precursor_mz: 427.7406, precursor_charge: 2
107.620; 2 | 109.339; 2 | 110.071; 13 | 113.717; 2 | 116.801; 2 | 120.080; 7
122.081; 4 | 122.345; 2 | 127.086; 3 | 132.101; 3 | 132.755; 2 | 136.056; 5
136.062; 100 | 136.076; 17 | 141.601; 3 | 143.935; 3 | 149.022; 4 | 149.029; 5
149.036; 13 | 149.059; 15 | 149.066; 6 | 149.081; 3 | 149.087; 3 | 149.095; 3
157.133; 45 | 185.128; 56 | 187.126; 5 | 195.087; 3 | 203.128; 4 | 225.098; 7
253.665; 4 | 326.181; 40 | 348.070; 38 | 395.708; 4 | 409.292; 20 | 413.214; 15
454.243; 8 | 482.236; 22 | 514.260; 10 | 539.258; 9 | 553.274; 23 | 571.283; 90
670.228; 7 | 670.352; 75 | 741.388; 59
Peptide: IAVGTSHGL 0.99
Elemental formula: C37H63N11O12
Precursor error: +1.0 ppm
Intensity explained: 57%
Bond coverage: 7 of 8
Taxon: Homo sapiens
Observed mass: 853.467 Da
Interpreted peaks:
107.620; 2 [unassigned] | 109.339; 2 [unassigned] | 110.071; 13 [immonium H] | 113.717; 2 [unassigned] | 116.801; 2 [unassigned] | 120.080; 7 [unassigned]
122.081; 4 [unassigned] | 122.345; 2 [unassigned] | 127.086; 3 [unassigned] | 132.101; 3 [y1] | 132.755; 2 [unassigned] | 136.056; 5 [unassigned]
136.062; 100 [unassigned] | 136.076; 17 [unassigned] | 141.601; 3 [unassigned] | 143.935; 3 [unassigned] | 149.022; 4 [unassigned] | 149.029; 5 [unassigned]
149.036; 13 [unassigned] | 149.059; 15 [unassigned] | 149.066; 6 [unassigned] | 149.081; 3 [unassigned] | 149.087; 3 [unassigned] | 149.095; 3 [unassigned]
157.133; 45 [a2] | 185.128; 56 [b2] | 187.126; 5 [unassigned] | 195.087; 3 [internal HG] | 203.128; 4 [unassigned] | 225.098; 7 [internal SH]
253.665; 4 [unassigned] | 326.181; 40 [y3] | 348.070; 38 [unassigned] | 395.708; 4 [unassigned] | 409.292; 20 [unassigned] | 413.214; 15 [y4]
454.243; 8 [unassigned] | 482.236; 22 [unassigned] | 514.260; 10 [y5] | 539.258; 9 [unassigned] | 553.274; 23 [y6-H2O] | 571.283; 90 [y6]
670.228; 7 [unassigned] | 670.352; 75 [y7] | 741.388; 59 [y8]

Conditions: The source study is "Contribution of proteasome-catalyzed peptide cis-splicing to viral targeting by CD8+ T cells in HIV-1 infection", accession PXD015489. This sample is of Homo sapiens origin. Experimental condition: strain: CD4.221 HLA-C*03:03 transfectant; material: B cell line cells; treatment: HIV-1 NL4-3 infection; extract: HLA class I-bound peptides (W6/32 immunoprecipitation). Which protease was used? None; the peptides were measured undigested. Measured on Orbitrap Fusion Lumos.